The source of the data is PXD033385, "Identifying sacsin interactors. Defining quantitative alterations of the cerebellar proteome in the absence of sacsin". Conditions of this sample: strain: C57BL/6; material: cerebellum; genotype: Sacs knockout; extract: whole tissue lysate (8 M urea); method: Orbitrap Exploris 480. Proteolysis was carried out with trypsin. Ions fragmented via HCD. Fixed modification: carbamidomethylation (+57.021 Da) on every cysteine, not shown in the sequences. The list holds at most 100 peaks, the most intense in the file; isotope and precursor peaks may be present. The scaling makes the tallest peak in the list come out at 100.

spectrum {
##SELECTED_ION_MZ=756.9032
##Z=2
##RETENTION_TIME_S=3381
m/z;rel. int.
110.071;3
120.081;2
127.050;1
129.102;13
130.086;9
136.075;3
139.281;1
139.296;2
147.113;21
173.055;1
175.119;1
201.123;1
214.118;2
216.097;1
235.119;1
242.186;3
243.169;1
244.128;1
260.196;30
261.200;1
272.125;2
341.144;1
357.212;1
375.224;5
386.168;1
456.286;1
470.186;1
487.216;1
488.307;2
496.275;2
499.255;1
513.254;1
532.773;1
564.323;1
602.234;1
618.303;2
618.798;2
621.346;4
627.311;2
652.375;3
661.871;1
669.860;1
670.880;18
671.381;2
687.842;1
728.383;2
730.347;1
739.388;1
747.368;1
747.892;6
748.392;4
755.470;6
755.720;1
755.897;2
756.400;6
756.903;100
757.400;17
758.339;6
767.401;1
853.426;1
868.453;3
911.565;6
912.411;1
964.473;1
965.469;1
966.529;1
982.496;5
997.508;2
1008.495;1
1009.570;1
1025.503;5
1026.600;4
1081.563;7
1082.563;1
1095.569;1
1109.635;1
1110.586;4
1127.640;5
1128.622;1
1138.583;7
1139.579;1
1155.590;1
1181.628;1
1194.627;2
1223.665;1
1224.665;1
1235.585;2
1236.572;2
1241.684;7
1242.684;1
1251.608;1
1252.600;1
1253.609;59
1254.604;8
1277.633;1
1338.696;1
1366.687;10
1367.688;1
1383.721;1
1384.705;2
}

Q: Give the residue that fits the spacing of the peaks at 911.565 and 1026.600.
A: Observed 115.035, residue mass 115.027, matched to aspartate (D).

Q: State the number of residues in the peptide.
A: 14 residues long.

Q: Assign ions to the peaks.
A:
147.113	y1 +K
260.196	y2 +L
375.224	y3 +D
488.307	y4 +L
911.565	y8
456.286	y8(2+)
1026.600	y9 +D
1127.640	y10 +T
564.323	y10(2+)
1241.684	y11 +N
621.346	y11(2+)
670.880	y12(2+) +V
173.055	b2 +GD
272.125	b3 +V
386.168	b4 +N
487.216	b5 +T
602.234	b6 +D
912.411	b9 +RPG
1025.503	b10 +L
513.254	b10(2+)
1138.583	b11 +L
1253.609	b12 +D
627.311	b12(2+)
1366.687	b13 +L
129.102	y1-H2O
130.086	y1-NH3
242.186	y2-H2O
243.169	y2-NH3
357.212	y3-H2O
1009.570	y9-NH3
1109.635	y10-H2O
1223.665	y11-H2O
661.871	y12-H2O(2+)
470.186	b5-NH3
1236.572	b12-NH3
618.303	b12-H2O(2+)
618.798	b12-NH3(2+)
244.128	a3
997.508	a10
1110.586	a11
1338.696	a13
747.892	precursor-H2O(2+)
756.903	precursor(2+)
214.118	int(VN)
216.097	int(NT)
496.275	int(PGLLD)
261.200	y2 13C
671.381	y12(2+) 13C
748.392	precursor-H2O(2+) 13C
757.400	precursor(2+) 13C
1139.579	b11 13C
1224.665	y11-H2O 13C
1242.684	y11 13C
1254.604	b12 13C
1367.688	b13 13C

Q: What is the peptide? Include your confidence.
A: GDVNTDRPGLLDLK
Confidence: secure, 99%
Next best: nothing close